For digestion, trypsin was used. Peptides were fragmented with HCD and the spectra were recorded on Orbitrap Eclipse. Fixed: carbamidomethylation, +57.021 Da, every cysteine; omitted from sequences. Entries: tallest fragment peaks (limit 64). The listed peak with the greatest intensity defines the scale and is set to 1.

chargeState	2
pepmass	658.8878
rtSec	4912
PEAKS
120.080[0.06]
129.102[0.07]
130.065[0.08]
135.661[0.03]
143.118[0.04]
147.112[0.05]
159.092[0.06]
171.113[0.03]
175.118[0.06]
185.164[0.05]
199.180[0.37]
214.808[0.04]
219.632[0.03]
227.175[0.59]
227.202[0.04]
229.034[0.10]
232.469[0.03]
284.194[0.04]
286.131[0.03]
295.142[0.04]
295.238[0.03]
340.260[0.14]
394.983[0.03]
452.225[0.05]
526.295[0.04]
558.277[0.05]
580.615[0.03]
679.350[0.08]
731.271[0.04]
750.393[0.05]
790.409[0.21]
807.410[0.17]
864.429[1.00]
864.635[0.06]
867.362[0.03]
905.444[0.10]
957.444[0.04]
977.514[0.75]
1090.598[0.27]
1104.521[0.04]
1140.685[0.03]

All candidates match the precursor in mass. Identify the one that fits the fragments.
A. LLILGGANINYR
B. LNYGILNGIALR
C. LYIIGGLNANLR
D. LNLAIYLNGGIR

The answer is A.

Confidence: very strong, 99%
Peak assignments:
143.118: int(LG-CO)
171.113: int(LG)
175.118: y1
199.180: a2
227.175: b2
284.194: int(ILG)
340.260: b3
452.225: y3
679.350: y5
750.393: y6
807.410: y7
864.429: y8
977.514: y9
1090.598: y10